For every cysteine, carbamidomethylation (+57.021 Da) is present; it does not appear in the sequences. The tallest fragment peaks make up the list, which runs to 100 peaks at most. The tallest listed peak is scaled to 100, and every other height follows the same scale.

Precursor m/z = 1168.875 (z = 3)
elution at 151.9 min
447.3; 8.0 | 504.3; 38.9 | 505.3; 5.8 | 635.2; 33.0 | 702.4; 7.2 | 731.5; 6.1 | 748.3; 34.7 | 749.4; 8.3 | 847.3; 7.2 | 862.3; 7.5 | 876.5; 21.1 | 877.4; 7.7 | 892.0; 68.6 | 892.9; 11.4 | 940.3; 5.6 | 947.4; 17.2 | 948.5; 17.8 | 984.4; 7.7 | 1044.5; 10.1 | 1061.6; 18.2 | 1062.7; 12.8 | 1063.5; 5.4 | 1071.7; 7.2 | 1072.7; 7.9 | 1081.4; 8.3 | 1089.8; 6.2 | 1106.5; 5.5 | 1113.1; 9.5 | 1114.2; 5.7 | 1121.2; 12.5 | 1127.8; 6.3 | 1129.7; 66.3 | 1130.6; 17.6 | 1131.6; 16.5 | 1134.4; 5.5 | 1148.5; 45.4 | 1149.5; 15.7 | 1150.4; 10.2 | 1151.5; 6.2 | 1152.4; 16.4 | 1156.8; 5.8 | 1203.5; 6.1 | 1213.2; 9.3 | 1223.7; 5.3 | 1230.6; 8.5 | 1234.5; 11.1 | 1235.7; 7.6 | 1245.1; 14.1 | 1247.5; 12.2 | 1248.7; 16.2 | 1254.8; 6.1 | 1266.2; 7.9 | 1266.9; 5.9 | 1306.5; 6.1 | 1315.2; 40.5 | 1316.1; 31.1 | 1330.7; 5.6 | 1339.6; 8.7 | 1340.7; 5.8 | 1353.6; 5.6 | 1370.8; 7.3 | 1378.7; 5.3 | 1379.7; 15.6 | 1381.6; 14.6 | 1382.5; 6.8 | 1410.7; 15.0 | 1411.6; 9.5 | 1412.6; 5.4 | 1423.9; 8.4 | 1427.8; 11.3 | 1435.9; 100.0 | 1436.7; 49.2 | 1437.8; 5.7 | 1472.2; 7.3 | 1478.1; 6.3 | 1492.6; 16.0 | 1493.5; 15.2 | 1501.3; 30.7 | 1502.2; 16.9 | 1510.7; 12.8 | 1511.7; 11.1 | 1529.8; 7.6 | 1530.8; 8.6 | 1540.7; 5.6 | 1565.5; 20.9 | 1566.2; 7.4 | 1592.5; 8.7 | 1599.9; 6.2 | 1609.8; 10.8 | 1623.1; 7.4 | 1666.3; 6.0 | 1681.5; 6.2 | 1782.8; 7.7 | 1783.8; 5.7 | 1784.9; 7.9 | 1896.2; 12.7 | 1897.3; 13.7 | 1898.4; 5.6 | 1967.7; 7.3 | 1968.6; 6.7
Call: VPAFESASGDCLFESNAIAQYVSNAQLMGANSR
ID confidence: very high, 99%
Chemical formula: C149H230N42O52S2 | Calculated mass: 3503.6086 Da | Share of listed intensity explained: 56% | Backbone bonds with an ion: 17 of 32 | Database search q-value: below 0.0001 | Residues whose order the peaks leave open: V1-A7, S8-L12, S15-A17, A19-Q20, N31-R33
Peaks accounted for: 447.3 is y4 | 504.3 is y5 | 635.2 is y6 | 748.3 is y7 | 876.5 is y8 | 947.4 is y9 | 1061.6 is y10 | 1148.5 is y11 | 1247.5 is y12 | 1410.7 is y13 | 1609.8 is y15 | 702.4 is b7 | 1234.5 is b12 | 1381.6 is b13 | 1510.7 is b14 | 1782.8 is b17 | 892.0 is b17^2 | 948.5 is b18^2 | 1129.7 is b21^2 | 1315.2 is b25^2 | 1435.9 is b27^2 | 1501.3 is b28^2 | 1529.8 is b29^2 | 1565.5 is b30^2 | 1044.5 is y10-NH3 | 1230.6 is y12-NH3 | 1472.2 is y28-H2O^2 | 1353.6 is a13 | 505.3 is y5 isotope | 749.4 is y7 isotope | 877.4 is y8 isotope | 1149.5 is y11 isotope | 1235.7 is b12 isotope | 1382.5 is b13 isotope | 1411.6 is y13 isotope | 1511.7 is b14 isotope | 1783.8 is b17 isotope

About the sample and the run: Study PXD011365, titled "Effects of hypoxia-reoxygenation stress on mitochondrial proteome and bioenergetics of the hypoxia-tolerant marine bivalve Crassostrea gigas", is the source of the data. Sample organism: Magallana gigas. Digest: trypsin. Note that fragmentation was by CID. Fragment tolerance: 0.5 m/z.